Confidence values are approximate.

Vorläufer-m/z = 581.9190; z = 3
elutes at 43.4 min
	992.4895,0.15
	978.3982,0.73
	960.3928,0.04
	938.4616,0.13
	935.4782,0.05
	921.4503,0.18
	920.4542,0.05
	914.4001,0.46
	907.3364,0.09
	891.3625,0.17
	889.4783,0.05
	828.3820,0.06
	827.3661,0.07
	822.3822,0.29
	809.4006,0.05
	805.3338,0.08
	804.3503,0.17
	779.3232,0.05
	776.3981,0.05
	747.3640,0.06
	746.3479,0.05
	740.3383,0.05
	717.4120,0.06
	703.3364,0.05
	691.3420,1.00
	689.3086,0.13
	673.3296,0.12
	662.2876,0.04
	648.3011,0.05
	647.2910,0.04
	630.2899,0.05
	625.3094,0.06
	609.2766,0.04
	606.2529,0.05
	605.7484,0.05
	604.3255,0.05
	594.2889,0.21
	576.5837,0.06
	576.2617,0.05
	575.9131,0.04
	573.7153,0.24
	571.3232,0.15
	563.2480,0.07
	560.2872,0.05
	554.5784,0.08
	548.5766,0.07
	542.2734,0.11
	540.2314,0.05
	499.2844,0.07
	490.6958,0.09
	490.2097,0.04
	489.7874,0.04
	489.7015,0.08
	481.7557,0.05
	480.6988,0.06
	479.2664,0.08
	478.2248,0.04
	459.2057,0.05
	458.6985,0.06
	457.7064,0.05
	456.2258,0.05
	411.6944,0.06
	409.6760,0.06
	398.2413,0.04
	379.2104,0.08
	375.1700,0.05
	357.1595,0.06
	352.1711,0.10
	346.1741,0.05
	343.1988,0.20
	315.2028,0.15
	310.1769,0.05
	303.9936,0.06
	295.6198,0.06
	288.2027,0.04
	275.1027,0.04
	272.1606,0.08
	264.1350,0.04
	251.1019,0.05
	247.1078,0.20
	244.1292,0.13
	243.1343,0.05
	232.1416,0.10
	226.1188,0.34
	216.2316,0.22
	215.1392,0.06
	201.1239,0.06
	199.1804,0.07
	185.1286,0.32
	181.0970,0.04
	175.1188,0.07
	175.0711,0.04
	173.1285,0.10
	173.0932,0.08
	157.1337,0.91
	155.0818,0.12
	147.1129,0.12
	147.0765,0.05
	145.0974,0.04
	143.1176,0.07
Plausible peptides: {"QYELMVHTDM[Oxidation]DM[Oxidation]AK": 0.90}
Share of listed intensity explained: 8%; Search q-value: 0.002; Source protein: NADPH--cytochrome P450 reductase (POR, Q3SYT8); Stretches of unproven order: Q1-E3, H7-A13
Peak annotations: 147.1129 y1 | 490.6958 y8^2+ | 563.2480 y5-CH4SO | 201.1239 y2-NH3 | 458.6985 y8-CH4SO^2+ | 606.2529 y10^2+ isotope | 540.2314 y9^2+ | 779.3232 y7-CH4SO | 605.7484 y10^2+ | 746.3479 b6-H2O | 630.2899 y11-CH4SO^2+ | 264.1350 a2 | 575.9131 precursor-H2O^3+ | 662.2876 y11^2+ | 647.2910 b5-H2O | 275.1027 b2-NH3
Another precursor seems to contribute: AISSDM[Oxidation]YFGR (2+, m/z 581.76): 175.1188 y1 | 185.1286 b2 | 232.1416 y2 | 272.1606 b3 | 379.2104 y3 | 542.2734 y4 | 689.3086 y5 | 891.3625 y7 | 978.3982 y8

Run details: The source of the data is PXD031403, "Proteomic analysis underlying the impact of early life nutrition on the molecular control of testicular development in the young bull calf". The sample was obtained from Bos taurus. The enzyme used for digestion was trypsin. Instrument: Q Exactive; fragmentation: HCD.